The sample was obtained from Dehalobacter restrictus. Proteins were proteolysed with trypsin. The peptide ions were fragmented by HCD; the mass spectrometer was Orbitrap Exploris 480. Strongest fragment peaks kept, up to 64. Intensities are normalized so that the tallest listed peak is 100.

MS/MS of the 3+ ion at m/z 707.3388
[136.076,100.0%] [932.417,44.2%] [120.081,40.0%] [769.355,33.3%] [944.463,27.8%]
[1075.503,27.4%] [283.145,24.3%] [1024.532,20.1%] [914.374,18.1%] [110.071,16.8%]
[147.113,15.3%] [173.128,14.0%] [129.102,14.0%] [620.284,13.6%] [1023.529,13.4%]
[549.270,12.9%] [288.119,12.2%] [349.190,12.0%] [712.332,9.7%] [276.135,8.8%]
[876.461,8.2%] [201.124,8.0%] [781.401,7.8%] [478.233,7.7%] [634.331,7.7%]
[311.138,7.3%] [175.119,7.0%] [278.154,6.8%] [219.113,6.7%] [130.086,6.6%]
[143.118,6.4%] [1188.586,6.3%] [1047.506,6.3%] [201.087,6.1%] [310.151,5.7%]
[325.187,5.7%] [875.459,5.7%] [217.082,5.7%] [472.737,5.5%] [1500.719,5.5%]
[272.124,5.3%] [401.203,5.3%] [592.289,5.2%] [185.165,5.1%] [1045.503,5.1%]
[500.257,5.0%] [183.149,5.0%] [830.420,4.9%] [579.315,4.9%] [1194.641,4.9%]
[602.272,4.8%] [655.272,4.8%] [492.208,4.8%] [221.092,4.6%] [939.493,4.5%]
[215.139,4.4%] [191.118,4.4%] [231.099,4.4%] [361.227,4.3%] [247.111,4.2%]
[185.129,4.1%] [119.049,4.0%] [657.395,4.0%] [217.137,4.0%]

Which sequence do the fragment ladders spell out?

Given a precursor m/z of 707.3388 and a charge of 3+, the neutral mass equals 2118.995 Da.

y ladder, read from the C-terminal end, beginning with water plus a proton (19.018):
y1 147.113: +128.095 = K
y2 278.154: +131.041 = M
y3 349.190: +71.036 = A
y4 478.233: +129.043 = E
y5 549.270: +71.037 = A
y6 712.332: +163.062 = Y
y7 769.355: +57.023 = G
y8 932.417: +163.062 = Y
y9 1045.503: +113.086 = L/I
y(n) 1500.719: +455.216 = a stretch that the mass alone does not identify
Interval from the last y ion to the full peptide (MH+): 619.28 = a stretch that the mass alone does not identify

Stepping through the b ions from the N-terminus, beginning from a proton (1.007):
b2 311.138: +310.131 = a gap that may be F + Y (this step gives no order)
b(n) 620.284: +309.146 = a stretch that the mass alone does not identify
b(n) 830.420: +210.136 = a gap that may be L/I + P (this step gives no order)
b(n) 944.463: +114.043 = N
b(n) 1075.503: +131.040 = M
b(n) 1188.586: +113.083 = L/I

So far the sequence reads [gap 310.131][gap 309.146][gap 210.136]NMLYGYAEAMK, with masses in place of the unread parts. I and L are not distinguished.

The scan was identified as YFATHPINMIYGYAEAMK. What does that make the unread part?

310.131 Da is YF, whose residues add up to 310.132.
309.146 Da is ATH, whose residues add up to 309.144.
210.136 Da is PI, whose residues add up to 210.137.
Its calculated mass is 2118.991 Da, and the precursor gives 2118.995.

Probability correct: 0.99
Fragment matches: {"110.071": "immonium H", "120.081": "immonium F", "129.102": "y1-H2O", "130.086": "y1-NH3", "136.076": "immonium Y", "147.113": "y1", "191.118": "internal-FA-CO", "201.087": "internal-AE", "219.113": "internal-FA", "221.092": "internal-YG", "272.124": "internal-AEA", "278.154": "y2", "283.145": "a2", "310.151": "internal-ATH", "311.138": "b2", "325.187": "internal-PIN", "349.190": "y3", "472.737": "b8^2", "478.233": "y4", "549.270": "y5", "592.289": "a5", "602.272": "b5-H2O", "620.284": "b5", "712.332": "y6", "769.355": "y7", "830.420": "b7", "932.417": "y8", "944.463": "b8", "1045.503": "y9", "1047.506": "a9", "1075.503": "b9", "1188.586": "b10", "1500.719": "y13"}